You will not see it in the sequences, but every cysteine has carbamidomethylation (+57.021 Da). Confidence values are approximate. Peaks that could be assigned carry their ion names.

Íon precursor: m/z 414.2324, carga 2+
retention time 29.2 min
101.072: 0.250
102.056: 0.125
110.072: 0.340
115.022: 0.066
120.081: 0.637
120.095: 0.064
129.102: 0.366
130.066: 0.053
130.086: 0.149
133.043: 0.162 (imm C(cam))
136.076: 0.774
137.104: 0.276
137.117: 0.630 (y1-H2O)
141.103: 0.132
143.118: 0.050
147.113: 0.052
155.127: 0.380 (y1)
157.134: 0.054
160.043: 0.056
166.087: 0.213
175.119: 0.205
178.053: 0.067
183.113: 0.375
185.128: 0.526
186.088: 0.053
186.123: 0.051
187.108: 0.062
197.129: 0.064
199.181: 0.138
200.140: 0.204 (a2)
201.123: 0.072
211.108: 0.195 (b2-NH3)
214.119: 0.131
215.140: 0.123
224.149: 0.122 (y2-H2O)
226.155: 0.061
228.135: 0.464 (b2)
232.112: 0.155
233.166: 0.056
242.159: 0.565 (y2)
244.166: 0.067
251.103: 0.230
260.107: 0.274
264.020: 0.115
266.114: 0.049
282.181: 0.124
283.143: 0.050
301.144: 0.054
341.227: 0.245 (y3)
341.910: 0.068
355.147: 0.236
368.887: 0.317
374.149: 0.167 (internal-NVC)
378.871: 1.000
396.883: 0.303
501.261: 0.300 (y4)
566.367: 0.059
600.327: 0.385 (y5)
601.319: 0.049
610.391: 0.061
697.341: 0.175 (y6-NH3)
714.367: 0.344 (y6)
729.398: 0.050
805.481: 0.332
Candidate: LNVCVSK[+8.0142]
Confidence: 99%
Mods: a heavy SILAC label on K7; Formula: C28[13C]6H62N8[15N]2O11S; Calculated monoisotopic mass: 826.4462 Da; Error: +4.9 ppm; Matched intensity: 32%; Cleavages seen: 6 of 6; Measured neutral mass: 826.450 Da

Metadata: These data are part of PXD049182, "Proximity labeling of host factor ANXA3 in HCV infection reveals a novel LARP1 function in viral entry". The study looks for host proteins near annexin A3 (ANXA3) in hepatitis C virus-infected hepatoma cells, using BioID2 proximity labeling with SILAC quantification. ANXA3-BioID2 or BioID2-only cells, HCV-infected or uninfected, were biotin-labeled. The proteins were cleaved with trypsin. Spectra were acquired by HCD fragmentation; the instrument was Q Exactive.